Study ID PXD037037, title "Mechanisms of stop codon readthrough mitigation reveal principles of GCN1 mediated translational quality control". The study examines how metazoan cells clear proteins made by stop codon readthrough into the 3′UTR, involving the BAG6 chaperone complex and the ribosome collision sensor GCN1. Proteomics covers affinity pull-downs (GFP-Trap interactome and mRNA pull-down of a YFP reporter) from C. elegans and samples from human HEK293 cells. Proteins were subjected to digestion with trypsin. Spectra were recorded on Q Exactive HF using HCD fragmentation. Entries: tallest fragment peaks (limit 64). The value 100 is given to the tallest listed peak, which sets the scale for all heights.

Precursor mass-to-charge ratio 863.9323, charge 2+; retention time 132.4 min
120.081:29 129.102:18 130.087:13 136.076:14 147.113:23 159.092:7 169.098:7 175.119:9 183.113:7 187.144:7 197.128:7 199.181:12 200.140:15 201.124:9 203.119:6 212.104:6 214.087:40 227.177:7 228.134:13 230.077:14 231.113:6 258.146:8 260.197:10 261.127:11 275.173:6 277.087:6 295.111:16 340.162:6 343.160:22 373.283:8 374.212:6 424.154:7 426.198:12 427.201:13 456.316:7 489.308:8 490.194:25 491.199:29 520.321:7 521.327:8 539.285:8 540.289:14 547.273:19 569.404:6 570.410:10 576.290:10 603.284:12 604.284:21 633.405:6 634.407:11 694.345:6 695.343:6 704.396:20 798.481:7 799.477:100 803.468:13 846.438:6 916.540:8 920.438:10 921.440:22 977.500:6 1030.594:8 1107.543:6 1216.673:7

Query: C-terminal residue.
K (lysine).

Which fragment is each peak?
- 147.113: y1
- 275.173: y2
- 489.308: y4
- 704.396: y6
- 803.468: y7
- 916.540: y8
- 1030.594: y9
- 1216.673: y10
- 295.111: b2
- 424.154: b3
- 129.102: y1-H2O
- 130.087: y1-NH3
- 258.146: y2-NH3
- 231.113: b2-CH4SO
- 120.081: Imm-F
- 159.092: Imm-W

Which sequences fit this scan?
FM(+15.99)ESWNLVSQTLQK - secure, 99%

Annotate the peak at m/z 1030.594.
Ion: y9. m/z: 1030.594. Corresponds to the last 9 residues (NLVSQTLQK), charge 1+.

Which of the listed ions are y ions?
y1, y2, y4, y6, y7, y8, y9 and y10.

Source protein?
Mitochondrial import inner membrane translocase subunit tim-13 (tin-13, O45319, Caenorhabditis elegans), residues 72 to 85.

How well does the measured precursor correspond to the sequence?
Taking 863.9271 as the calculated m/z, the error equals +6.0 ppm.